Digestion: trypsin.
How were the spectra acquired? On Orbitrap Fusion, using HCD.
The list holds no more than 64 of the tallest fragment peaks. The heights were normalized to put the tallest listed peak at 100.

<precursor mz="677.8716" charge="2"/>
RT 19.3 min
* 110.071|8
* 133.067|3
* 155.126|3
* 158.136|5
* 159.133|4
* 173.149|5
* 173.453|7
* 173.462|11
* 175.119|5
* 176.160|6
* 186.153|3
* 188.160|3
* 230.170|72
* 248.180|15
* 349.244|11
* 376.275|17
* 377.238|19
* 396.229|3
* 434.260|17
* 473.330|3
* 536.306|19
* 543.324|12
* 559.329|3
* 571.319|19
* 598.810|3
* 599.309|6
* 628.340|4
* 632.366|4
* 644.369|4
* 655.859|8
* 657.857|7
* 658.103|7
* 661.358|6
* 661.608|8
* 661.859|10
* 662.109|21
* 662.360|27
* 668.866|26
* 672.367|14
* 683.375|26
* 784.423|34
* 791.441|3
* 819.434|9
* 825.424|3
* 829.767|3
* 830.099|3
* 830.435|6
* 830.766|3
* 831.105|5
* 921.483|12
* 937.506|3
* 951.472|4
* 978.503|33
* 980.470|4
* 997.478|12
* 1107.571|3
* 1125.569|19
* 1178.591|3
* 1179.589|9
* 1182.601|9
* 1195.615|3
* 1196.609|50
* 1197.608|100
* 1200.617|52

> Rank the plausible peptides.
- (+229.16)-FGHTFC(+57.02)K(+229.16): confident

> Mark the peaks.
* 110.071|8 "imm. H"
* 133.067|3 "?"
* 155.126|3 "?"
* 158.136|5 "?"
* 159.133|4 "?"
* 173.149|5 "?"
* 173.453|7 "?"
* 173.462|11 "?"
* 175.119|5 "?"
* 176.160|6 "?"
* 186.153|3 "?"
* 188.160|3 "?"
* 230.170|72 "intact tag"
* 248.180|15 "?"
* 349.244|11 "a(1)"
* 376.275|17 "y(1)"
* 377.238|19 "b(1)"
* 396.229|3 "?"
* 434.260|17 "b(2)"
* 473.330|3 "?"
* 536.306|19 "y(2)"
* 543.324|12 "a(3)"
* 559.329|3 "?"
* 571.319|19 "b(3)"
* 598.810|3 "?"
* 599.309|6 "?"
* 628.340|4 "?"
* 632.366|4 "?"
* 644.369|4 "a(4)"
* 655.859|8 "?"
* 657.857|7 "?"
* 658.103|7 "?"
* 661.358|6 "?"
* 661.608|8 "?"
* 661.859|10 "?"
* 662.109|21 "?"
* 662.360|27 "?"
* 668.866|26 "parent-18^2"
* 672.367|14 "b(4)"
* 683.375|26 "y(3)"
* 784.423|34 "y(4)"
* 791.441|3 "a(5)"
* 819.434|9 "b(5)"
* 825.424|3 "?"
* 829.767|3 "?"
* 830.099|3 "?"
* 830.435|6 "?"
* 830.766|3 "?"
* 831.105|5 "?"
* 921.483|12 "y(5)"
* 937.506|3 "?"
* 951.472|4 "?"
* 978.503|33 "y(6)"
* 980.470|4 "?"
* 997.478|12 "?"
* 1107.571|3 "?"
* 1125.569|19 "?"
* 1178.591|3 "?"
* 1179.589|9 "?"
* 1182.601|9 "?"
* 1195.615|3 "?"
* 1196.609|50 "?"
* 1197.608|100 "?"
* 1200.617|52 "?"

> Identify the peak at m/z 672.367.
mz=672.367; ion=b(4); description=the first 4 residues (FGHT), charge 1+

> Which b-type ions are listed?
b1, b2, b3, b4 and b5.